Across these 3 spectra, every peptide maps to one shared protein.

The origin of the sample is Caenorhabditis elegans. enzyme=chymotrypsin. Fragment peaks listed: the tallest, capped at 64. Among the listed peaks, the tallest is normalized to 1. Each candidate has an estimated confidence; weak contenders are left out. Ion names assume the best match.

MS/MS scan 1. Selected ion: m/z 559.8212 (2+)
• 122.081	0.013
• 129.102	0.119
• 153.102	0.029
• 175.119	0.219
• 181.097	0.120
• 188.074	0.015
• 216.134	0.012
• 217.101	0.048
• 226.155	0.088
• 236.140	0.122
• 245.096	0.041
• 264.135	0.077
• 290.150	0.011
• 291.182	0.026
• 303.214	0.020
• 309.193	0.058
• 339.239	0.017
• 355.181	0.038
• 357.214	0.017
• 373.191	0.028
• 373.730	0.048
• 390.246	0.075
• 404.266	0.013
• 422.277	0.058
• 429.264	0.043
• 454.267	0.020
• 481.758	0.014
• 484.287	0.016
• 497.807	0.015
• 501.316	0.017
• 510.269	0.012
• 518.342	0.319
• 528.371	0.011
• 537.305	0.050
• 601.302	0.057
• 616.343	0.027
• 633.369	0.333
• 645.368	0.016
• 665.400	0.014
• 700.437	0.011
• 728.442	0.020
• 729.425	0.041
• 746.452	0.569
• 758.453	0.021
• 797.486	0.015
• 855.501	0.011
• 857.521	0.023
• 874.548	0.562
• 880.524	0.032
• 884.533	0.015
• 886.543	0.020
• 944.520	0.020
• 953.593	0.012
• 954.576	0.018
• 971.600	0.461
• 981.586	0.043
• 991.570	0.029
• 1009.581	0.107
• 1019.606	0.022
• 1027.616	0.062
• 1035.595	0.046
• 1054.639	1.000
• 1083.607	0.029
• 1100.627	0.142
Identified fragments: y1 at 175.119, y2 at 303.214, y3 at 390.246, y4 at 518.342, y5 at 633.369, y6 at 746.452, y6^2 at 373.730, y7 at 874.548, y8 at 971.600, b2 at 245.096, b3 at 373.191, b5 at 601.302, b8 at 944.520, y4-17 at 501.316, y5-17 at 616.343, y6-18 at 728.442, y6-17 at 729.425, y7-17 at 857.521, y7-17^2 at 429.264, y8-18 at 953.593, y8-17 at 954.576, b2-64 at 181.097, b3-64 at 309.193, b3-18 at 355.181, b4-64 at 422.277, b5-64 at 537.305, b6-64 at 665.400, b8-64 at 880.524, a2 at 217.101, internal KS at 216.134, internal PK at 226.155, internal PKL at 339.239, internal KLD at 357.214, internal PKLD at 454.267
Best match: M[+15.9949]PKLDKSKR (near certain)

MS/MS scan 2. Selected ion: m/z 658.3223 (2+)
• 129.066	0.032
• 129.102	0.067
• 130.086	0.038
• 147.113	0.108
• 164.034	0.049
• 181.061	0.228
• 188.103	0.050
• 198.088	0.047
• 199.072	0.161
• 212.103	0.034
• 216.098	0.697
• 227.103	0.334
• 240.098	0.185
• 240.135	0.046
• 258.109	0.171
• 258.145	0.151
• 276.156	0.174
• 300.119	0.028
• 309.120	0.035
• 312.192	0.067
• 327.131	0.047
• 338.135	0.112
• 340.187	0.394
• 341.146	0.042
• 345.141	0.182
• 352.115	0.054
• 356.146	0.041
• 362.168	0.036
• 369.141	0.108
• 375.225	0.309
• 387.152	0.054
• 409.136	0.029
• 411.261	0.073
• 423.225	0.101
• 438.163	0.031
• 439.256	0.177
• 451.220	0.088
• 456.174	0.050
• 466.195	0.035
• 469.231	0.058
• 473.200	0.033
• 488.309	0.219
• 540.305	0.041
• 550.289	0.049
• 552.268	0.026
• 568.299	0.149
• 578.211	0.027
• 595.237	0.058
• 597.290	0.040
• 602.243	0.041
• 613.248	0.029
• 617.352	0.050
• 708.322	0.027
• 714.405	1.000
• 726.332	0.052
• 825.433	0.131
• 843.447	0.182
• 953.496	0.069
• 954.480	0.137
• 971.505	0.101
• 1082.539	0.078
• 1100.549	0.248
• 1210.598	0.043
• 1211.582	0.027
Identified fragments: y1 at 147.113, y2 at 276.156, y3 at 375.225, y4 at 488.309, y5 at 617.352, y6 at 714.405, y7 at 843.447, y8 at 971.505, y9 at 1100.549, b2 at 216.098, b3 at 345.141, b4 at 473.200, b5 at 602.243, y1-18 at 129.102, y1-17 at 130.086, y2-18 at 258.145, y7-18 at 825.433, y8-18 at 953.496, y8-17 at 954.480, y9-18 at 1082.539, y10-18 at 1210.598, y10-17 at 1211.582, b2-18 at 198.088, b2-17 at 199.072, b3-18 at 327.131, b4-17 at 456.174, a2 at 188.103, internal EP at 227.103, internal QE-18 at 240.098, internal QE at 258.109, internal EPE-18 at 338.135, internal PEI at 340.187, internal EPE at 356.146, internal EQE-18 at 369.141, internal EQE at 387.152, internal PEIV at 439.256, internal EPEI at 469.231, internal PEIVE at 568.299
Best match: SQEQEPEIVEK (near certain)

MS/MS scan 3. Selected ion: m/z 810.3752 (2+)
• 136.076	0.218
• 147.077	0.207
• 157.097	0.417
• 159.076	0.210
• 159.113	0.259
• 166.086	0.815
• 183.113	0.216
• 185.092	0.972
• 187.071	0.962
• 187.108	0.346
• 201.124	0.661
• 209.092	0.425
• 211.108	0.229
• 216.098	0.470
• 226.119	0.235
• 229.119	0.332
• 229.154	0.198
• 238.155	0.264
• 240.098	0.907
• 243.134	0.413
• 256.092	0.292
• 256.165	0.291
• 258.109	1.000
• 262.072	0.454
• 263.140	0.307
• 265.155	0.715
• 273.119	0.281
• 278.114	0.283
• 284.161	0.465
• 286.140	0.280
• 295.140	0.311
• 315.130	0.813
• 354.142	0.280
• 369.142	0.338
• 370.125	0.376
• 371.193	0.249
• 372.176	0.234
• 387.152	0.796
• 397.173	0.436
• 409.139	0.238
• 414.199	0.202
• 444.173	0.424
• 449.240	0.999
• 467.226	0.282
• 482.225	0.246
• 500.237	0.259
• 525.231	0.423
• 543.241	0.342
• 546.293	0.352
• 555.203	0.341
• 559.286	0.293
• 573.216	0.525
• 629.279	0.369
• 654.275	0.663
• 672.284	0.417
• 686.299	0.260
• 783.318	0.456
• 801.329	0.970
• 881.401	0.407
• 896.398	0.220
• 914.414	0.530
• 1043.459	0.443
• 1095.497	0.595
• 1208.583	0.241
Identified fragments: y1 at 166.086, y2 at 265.155, y4 at 449.240, b2 at 229.119, b3 at 286.140, b5 at 543.241, b6 at 672.284, b7 at 801.329, b8 at 914.414, b9 at 1043.459, y5-18 at 559.286, b2-18 at 211.108, b4-18 at 397.173, b5-18 at 525.231, b6-18 at 654.275, b7-18 at 783.318, b8-18 at 896.398, a2 at 201.124, internal PSV at 284.161, internal GEQ at 315.130, internal EQE-18 at 369.142, internal IEQ at 371.193, internal EEI at 372.176, internal EQE at 387.152, internal VGEQ at 414.199, internal GEQE at 444.173, internal QEEI at 500.237
Best match: EVGEQEEIEQPSVF (near certain)

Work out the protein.
Synaptonemal complex protein 4 (syp-4, Q9N5K3).

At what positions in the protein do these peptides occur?
MPKLDKSKR (232-240), EVGEQEEIEQPSVF (422-435), SQEQEPEIVEK (447-457).

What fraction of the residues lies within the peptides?
34 of 605 residues (6%).